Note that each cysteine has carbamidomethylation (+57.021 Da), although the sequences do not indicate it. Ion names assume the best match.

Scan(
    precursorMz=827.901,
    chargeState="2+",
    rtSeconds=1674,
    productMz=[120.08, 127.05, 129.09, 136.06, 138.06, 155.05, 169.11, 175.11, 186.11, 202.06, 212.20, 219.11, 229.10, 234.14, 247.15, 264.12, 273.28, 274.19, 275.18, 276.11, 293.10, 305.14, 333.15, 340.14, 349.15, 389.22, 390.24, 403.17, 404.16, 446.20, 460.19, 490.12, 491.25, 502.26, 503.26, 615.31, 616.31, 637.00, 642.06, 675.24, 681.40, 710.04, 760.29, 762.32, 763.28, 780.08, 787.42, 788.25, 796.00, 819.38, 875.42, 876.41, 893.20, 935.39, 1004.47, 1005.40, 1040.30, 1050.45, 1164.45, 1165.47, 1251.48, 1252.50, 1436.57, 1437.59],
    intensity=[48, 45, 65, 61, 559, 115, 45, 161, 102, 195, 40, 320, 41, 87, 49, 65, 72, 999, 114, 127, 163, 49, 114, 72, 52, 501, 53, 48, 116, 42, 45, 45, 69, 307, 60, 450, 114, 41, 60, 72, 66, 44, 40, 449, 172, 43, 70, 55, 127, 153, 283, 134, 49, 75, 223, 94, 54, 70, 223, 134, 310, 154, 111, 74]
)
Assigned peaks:
- Imm-F, 120.08
- y1, 175.11
- b2-NH3, 202.06
- b2, 219.11
- y2, 274.19
- b3, 276.11
- y3, 389.22
- y3 M+1, 390.24
- b4, 404.16
- b5, 491.25
- y4, 502.26
- y4 M+1, 503.26
- y5, 615.31
- y5 M+1, 616.31
- y11-H2O^2, 681.40
- y6, 762.32
- y6 M+1, 763.28
- y7, 875.42
- y7 M+1, 876.41
- b8, 893.20
- y8, 1004.47
- y8 M+1, 1005.40
- b9, 1040.30
- y9, 1164.45
- y9 M+1, 1165.47
- y10, 1251.48
- y10 M+1, 1252.50
- y12, 1436.57
- y12 M+1, 1437.59
Candidate peptides:
1. AM(ox)GQSCELFLIDVR 99%
Intensity explained: 67% | Backbone bonds with an ion: 12 of 13

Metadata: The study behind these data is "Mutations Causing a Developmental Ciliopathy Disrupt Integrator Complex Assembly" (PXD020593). The study's record names Drosophila melanogaster and Homo sapiens. Conditions of this sample: strain: S2. Proteolysis was carried out with trypsin. Tandem mass spectra were obtained on Orbitrap Fusion. The fragment scans are low resolution (about ±0.5 m/z).